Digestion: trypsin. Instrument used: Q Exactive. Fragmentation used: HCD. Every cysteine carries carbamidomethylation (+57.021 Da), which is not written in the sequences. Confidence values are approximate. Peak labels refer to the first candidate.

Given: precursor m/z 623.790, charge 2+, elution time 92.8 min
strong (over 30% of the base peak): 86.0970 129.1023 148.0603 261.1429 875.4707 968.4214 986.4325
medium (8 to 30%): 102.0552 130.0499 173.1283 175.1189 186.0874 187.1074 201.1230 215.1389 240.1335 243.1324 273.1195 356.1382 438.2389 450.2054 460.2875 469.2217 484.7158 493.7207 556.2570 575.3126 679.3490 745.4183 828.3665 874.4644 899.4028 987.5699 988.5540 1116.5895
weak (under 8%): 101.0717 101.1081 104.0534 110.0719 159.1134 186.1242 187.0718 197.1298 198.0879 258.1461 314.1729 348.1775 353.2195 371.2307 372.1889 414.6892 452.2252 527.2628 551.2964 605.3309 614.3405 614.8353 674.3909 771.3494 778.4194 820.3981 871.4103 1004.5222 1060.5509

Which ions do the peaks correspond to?
86.0970 is imm(L/I), 102.0552 is imm(E), 104.0534 is imm(M), 110.0719 is imm(H), 130.0499 is y1-H2O+, 148.0603 is y1+, 173.1283 is int IS-CO, 186.0874 is int GGA, 201.1230 is int IS, 243.1324 is y2-H2O+, 261.1429 is y2+, 273.1195 is int TGGG, 348.1775 is y3+, 356.1382 is b3+, 414.6892 is b9++, 450.2054 is b10++, 469.2217 is b4+, 484.7158 is b11-H2O++, 493.7207 is b11++, 556.2570 is b5+, 771.3494 is b8+, 828.3665 is b9+, 871.4103 is a10+, 899.4028 is b10+, 968.4214 is b11-H2O+, 986.4325 is b11+

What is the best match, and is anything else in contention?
{"MSHISTGGGASLE": "99%"}

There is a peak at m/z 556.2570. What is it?
At m/z 556.2570: b5+, corresponding to the first 5 residues (MSHIS), charge 1+.